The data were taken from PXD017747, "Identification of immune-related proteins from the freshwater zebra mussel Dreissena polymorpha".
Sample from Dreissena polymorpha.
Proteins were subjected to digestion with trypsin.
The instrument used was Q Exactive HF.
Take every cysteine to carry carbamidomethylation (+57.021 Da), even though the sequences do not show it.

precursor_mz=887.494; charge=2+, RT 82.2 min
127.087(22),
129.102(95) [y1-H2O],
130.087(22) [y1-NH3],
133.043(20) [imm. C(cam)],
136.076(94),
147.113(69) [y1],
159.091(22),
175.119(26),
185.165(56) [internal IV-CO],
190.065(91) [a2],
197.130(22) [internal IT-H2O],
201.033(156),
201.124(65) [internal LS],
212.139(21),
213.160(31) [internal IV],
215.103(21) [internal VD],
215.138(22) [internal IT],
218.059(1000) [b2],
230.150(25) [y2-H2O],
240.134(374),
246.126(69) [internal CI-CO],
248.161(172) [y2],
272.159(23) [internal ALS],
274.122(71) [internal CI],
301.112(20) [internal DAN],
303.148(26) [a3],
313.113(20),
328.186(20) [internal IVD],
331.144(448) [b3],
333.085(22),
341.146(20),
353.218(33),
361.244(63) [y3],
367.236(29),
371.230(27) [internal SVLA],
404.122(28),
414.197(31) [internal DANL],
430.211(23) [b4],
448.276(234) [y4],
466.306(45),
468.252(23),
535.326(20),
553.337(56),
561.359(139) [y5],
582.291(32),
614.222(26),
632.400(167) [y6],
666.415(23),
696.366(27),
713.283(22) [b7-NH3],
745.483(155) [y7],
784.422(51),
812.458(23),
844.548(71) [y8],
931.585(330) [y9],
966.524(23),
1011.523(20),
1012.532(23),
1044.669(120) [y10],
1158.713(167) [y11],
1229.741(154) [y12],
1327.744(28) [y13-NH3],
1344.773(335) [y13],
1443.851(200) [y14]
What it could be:
#1 GCIVDANLSVLALSITK, 99%
Chemical formula: C77H136N20O25S
Matched intensity: 79%
Bond coverage: 15 of 16
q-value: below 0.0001
Taxon: Dreissena polymorpha